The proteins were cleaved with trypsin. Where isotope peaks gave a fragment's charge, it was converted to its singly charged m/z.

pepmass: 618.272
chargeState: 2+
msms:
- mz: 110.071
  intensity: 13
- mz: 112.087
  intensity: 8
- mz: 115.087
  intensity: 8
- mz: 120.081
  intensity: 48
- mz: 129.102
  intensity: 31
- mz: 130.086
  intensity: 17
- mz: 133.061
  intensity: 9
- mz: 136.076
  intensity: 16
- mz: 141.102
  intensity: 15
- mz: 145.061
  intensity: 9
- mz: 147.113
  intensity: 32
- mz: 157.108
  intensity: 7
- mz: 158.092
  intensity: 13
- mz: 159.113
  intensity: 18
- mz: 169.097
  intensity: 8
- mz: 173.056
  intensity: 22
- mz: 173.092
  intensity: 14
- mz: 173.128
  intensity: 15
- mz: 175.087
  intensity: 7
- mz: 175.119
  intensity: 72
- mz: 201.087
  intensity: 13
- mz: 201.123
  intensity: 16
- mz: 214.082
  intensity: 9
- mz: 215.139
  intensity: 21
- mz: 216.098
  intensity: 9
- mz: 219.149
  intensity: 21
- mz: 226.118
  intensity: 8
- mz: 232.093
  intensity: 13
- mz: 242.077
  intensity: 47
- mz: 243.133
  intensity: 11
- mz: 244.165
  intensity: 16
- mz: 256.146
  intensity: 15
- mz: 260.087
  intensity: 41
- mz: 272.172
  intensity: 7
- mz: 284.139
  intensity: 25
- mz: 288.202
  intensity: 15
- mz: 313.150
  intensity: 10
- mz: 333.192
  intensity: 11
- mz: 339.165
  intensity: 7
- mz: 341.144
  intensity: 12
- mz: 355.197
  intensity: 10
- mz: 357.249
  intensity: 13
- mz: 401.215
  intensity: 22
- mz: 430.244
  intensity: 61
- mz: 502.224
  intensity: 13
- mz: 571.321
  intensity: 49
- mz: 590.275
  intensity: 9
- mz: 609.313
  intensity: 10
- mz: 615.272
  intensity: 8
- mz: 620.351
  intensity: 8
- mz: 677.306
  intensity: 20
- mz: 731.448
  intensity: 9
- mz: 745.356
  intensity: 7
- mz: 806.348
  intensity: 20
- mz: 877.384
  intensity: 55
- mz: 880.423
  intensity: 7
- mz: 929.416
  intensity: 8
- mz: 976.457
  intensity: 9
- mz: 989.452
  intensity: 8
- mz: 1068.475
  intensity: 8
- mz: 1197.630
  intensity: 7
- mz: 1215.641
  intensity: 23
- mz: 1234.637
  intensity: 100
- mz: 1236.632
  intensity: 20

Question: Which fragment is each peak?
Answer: 147.113 (y1), 333.192 (y2), 430.244 (y3), 590.275 (y4), 677.306 (y5), 806.348 (y6), 877.384 (y7), 976.457 (y8), 173.056 (b2), 260.087 (b3), 129.102 (y1-H2O), 130.086 (y1-NH3), 242.077 (b3-H2O), 341.144 (b4-H2O), 145.061 (a2), 232.093 (a3)

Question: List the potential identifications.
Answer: DGSVAESC(+57.02)PWK
Conf.: 0.99

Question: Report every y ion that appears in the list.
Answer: y1, y2, y3, y4, y5, y6, y7 and y8.

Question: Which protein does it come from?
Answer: N-acetylglucosamine-6-sulfatase isoform X1 (LOC118274981, A0A9R0EXE2, Spodoptera frugiperda), residues 387 to 397; the same sequence is also encoded elsewhere (other genes: 1).

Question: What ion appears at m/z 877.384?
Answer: m/z 877.384 is assigned as y7, that is, the last 7 residues (AESCPWK), charge 1+.

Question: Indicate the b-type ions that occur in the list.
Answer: b2 and b3.